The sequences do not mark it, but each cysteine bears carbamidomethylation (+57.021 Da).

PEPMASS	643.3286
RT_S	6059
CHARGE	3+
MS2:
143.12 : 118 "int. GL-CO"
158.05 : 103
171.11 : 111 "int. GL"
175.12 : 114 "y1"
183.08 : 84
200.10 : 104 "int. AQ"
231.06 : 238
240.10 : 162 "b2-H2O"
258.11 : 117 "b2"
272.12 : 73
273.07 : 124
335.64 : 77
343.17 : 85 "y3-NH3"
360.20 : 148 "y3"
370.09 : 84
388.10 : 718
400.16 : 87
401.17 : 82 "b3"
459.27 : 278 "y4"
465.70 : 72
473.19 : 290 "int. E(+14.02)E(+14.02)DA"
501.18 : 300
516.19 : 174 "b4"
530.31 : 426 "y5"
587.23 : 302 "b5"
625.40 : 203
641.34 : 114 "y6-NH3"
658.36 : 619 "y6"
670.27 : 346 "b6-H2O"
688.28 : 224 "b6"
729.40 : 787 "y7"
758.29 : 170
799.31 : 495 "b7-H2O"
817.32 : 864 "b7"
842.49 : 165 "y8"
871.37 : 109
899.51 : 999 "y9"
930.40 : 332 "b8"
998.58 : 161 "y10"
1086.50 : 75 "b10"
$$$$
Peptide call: NE(+14.02)E(+14.02)DATELVGLAQAVNAR (0.80) / NE(+14.02)ED(+14.02)ATELVGLAQAVNAR (0.10)
Organism: Mus musculus; Precursor neutral mass: 1926.964 Da

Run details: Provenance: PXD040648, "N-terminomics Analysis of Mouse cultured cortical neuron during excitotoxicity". The sample material stems from Mus musculus. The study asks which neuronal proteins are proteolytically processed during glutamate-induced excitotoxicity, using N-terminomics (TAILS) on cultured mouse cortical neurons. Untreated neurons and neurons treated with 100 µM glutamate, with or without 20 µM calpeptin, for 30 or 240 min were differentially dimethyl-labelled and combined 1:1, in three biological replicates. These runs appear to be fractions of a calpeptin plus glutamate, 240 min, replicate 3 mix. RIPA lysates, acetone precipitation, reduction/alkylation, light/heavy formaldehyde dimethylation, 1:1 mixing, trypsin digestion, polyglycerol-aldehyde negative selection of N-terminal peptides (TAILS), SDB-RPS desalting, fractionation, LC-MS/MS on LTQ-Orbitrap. Experimental condition: strain: C57BL/6; material: primary cortical neurons (embryonic, 7 days in vitro); medium: neurobasal medium with B27; extract: N-terminal peptide enrichment (TAILS); fraction: fraction 1. Proteolysis: trypsin. Which instrument and fragmentation? LTQ Orbitrap and HCD.